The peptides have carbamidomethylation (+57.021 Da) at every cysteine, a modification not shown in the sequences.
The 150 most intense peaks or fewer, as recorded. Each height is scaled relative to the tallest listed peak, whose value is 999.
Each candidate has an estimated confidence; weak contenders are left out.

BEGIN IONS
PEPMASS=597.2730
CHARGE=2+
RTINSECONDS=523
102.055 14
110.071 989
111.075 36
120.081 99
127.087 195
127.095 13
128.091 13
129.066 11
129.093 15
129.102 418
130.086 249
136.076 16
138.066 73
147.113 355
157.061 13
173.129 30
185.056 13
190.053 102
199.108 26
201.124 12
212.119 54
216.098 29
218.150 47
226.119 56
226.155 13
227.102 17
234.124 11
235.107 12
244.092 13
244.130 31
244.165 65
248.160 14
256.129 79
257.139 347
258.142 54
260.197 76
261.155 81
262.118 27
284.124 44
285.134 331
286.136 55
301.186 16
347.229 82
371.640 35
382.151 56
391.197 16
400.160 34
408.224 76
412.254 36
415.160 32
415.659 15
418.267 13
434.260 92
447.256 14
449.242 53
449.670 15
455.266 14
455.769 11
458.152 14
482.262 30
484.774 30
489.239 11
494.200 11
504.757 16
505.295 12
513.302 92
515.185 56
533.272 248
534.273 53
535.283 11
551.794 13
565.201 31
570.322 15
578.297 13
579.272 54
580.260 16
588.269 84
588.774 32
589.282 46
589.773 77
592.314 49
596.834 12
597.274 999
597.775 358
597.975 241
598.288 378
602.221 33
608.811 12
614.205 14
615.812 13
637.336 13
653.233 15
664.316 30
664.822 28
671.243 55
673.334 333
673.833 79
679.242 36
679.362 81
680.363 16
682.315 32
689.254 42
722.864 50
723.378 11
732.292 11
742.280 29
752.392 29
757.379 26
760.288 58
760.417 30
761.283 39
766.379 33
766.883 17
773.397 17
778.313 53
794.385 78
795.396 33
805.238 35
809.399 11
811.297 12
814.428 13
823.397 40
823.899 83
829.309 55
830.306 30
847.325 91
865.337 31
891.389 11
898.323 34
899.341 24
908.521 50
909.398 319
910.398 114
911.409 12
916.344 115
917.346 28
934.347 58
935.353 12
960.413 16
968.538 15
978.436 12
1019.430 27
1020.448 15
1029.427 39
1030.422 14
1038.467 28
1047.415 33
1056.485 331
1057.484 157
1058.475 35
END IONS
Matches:
- HFDDSSASSLK (confidence 0.99)
Modified residues: none; Elemental formula: C50H76N14O20; Calculated monoisotopic mass: 1192.5360 Da; Bond coverage: 10 of 10; Protein match: Core histone macro-H2A.2 (MACROH2A2, Q9P0M6); Order not shown by the fragments: none
Marked peaks: 110.071 [imm. H], 111.075 [imm. H M+1], 120.081 [imm. F], 129.102 [y1-18], 130.086 [y1-17], 147.113 [y1], 173.129 [internal SL-28], 201.124 [internal SL], 257.139 [a2], 258.142 [a2 M+1], 260.197 [y2], 285.134 [b2], 286.136 [b2 M+1], 347.229 [y3], 371.640 [b7-18^2], 382.151 [b3-18], 400.160 [b3], 415.160 [b8-18^2], 415.659 [b8-18^2 M+1], 434.260 [y4], 505.295 [y5], 515.185 [b4], 588.269 [prec-18^2], 588.774 [prec-18^2 M+1], 597.274 [prec^2], 597.775 [prec^2 M+1], 602.221 [b5], 671.243 [b6-18], 679.362 [y7], 680.363 [y7 M+1], 689.254 [b6], 732.292 [a7], 742.280 [b7-18], 760.288 [b7], 794.385 [y8], 829.309 [b8-18], 830.306 [b8-18 M+1], 847.325 [b8], 916.344 [b9-18], 917.346 [b9-18 M+1], 934.347 [b9], 935.353 [b9 M+1], 1029.427 [b10-18], 1030.422 [b10-18 M+1], 1038.467 [y10-18], 1056.485 [y10], 1057.484 [y10 M+1]

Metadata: Origin (species): Homo sapiens. Experimental condition: method: Q Exactive, LC-MS/MS. Precursor fragmentation: HCD.